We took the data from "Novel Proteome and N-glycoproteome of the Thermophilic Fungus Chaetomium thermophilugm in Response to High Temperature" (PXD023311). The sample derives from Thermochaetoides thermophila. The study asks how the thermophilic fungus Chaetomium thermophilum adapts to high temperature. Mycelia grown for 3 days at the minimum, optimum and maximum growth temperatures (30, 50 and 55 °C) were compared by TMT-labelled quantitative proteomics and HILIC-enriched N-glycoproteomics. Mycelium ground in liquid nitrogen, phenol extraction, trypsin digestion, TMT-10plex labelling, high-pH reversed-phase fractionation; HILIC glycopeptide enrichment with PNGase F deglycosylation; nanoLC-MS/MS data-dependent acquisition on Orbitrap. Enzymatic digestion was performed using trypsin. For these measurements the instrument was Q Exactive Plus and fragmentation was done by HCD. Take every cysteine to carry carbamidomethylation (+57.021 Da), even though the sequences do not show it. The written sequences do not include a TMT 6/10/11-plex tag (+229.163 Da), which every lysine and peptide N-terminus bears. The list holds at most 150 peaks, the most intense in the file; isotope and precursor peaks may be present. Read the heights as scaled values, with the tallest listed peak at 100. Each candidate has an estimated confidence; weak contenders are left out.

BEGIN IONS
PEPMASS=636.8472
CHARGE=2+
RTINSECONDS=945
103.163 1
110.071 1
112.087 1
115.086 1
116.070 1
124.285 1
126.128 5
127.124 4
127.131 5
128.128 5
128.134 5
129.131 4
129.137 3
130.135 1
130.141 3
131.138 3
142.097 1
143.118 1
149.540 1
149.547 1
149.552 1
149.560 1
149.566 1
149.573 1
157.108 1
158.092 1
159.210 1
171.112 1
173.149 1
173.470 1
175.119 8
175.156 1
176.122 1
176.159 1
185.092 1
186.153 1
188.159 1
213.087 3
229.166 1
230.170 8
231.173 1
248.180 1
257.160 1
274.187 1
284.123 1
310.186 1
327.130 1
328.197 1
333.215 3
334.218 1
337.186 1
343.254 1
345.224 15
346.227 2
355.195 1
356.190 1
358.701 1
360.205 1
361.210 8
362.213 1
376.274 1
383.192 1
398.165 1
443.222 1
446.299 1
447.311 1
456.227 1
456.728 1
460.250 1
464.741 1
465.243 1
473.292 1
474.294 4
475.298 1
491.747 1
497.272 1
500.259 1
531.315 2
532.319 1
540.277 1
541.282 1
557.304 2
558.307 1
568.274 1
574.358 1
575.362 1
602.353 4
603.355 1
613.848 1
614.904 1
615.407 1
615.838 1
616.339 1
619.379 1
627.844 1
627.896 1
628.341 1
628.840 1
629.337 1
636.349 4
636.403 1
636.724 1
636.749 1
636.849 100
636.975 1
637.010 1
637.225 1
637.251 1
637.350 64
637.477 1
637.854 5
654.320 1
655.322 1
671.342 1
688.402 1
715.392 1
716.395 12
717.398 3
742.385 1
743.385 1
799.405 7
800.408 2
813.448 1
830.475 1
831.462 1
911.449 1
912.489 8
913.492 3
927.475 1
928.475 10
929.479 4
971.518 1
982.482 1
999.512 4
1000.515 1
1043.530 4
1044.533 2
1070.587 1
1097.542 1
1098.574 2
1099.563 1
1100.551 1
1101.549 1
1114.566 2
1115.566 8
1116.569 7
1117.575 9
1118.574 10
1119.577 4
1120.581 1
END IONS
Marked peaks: 175.119: y1 +R | 274.187: y2 +V | 345.224: y3 +A | 460.250: y4 +D | 557.304: y5 +P | 671.342: y6 +N | 742.385: y7 +A | 799.405: y8 +G | 912.489: y9 +I | 361.210: b1 +M | 474.294: b2 +I | 531.315: b3 +G | 602.353: b4 +A | 716.395: b5 +N | 813.448: b6 +P | 928.475: b7 +D | 999.512: b8 +A | 1098.574: b9 +V | 157.108: y1-H2O | 158.092: y1-NH3 | 257.160: y2-NH3 | 328.197: y3-NH3 | 443.222: y4-NH3 | 540.277: y5-NH3 | 654.320: y6-NH3 | 911.449: b7-NH3 | 982.482: b8-NH3 | 333.215: a1 | 446.299: a2 | 574.358: a4 | 688.402: a5 | 971.518: a8 | 1070.587: a9 | 627.844: precursor-H2O²⁺ | 628.341: precursor-NH3²⁺ | 636.849: precursor²⁺ | 143.118: internal IG-CO | 171.112: internal IG | 185.092: internal PD-CO | 213.087: internal PD | 284.123: internal PDA | 327.130: internal NPD | 356.190: internal IGAN | 383.192: internal PDAV | 398.165: internal ANPD | 112.087: imm(R-NH3) | 230.170: intact tag | 126.128: reporter ion | 127.124: reporter ion | 127.131: reporter ion | 128.128: reporter ion | 128.134: reporter ion | 129.131: reporter ion | 129.137: reporter ion | 130.135: reporter ion | 130.141: reporter ion | 131.138: reporter ion | 176.122: y1 iso1 | 231.173: intact tag iso1 | 334.218: a1 iso1 | 346.227: y3 iso1 | 362.213: b1 iso1 | 475.298: b2 iso1 | 532.319: b3 iso1 | 541.282: y5-NH3 iso1 | 558.307: y5 iso1 | 575.362: a4 iso1 | 603.355: b4 iso1 | 628.840: precursor-NH3²⁺ iso1 | 629.337: precursor-NH3²⁺ iso2 | 655.322: y6-NH3 iso1 | 717.398: b5 iso1 | 743.385: y7 iso1 | 800.408: y8 iso1 | 913.492: y9 iso1 | 929.479: b7 iso1 | 1000.515: b8 iso1
Candidate sequences:
* MIGANPDAVR, firm
Modifications: only the fixed ones
Monoisotopic mass: 1271.6859 Da
Matched intensity: 65%
Bond coverage: 9 of 9
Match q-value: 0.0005
Taxon: Chaetomium thermophilum
Measured neutral mass: 1271.680 Da
Residues whose order the peaks leave open: none